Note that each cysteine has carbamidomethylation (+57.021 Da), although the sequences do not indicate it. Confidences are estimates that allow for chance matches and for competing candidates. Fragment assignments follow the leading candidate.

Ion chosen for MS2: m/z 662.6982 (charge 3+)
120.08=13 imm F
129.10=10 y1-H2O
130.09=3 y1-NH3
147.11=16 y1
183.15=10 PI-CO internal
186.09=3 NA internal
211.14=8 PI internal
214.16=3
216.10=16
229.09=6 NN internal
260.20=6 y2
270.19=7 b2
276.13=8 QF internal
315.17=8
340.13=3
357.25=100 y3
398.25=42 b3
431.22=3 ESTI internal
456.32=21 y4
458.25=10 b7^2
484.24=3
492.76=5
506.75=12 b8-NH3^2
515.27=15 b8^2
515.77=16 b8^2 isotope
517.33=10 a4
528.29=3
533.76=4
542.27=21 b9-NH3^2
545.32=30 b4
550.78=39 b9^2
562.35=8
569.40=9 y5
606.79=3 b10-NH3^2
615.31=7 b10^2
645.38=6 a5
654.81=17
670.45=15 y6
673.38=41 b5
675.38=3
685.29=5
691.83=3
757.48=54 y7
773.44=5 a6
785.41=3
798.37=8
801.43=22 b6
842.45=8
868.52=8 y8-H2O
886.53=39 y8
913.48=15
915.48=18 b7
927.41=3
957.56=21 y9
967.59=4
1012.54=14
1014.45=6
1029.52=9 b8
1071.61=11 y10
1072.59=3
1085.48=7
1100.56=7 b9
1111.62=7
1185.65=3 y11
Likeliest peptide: RLQFQQNNAESTIVPIK
Est. probability: 99%
Formula: C87H144N26O27 | Monoisotopic mass: 1985.0694 Da | Precursor mass error: +1.7 ppm | Share of listed intensity explained: 81% | Protein match: Low-density lipoprotein receptor class A domain-containing protein 4 (LDLRAD4, O15165) | Residues: 280-296 | Neutral mass: 1985.073 Da

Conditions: Sample from Homo sapiens. Ion dissociation was performed by HCD.